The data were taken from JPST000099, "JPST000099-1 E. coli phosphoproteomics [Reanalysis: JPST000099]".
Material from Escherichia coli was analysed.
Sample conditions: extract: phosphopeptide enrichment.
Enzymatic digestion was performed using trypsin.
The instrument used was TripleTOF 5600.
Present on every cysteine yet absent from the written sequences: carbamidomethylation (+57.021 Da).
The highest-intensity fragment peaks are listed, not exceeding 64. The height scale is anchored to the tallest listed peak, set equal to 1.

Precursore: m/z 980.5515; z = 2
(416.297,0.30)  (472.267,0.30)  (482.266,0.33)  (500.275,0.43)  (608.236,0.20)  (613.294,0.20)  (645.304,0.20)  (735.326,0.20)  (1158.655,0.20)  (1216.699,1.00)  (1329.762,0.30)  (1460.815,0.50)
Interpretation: VGETLMIGDEVTVTVLGVK (confidence 0.60); alternatively something else (confidence 0.40)
Observed mass: 1959.088 Da
Assigned peaks:
- 1216.699: y12
- 1329.762: y13
- 1460.815: y14
- 500.275: b5
- 482.266: b5-H2O
- 613.294: b6-H2O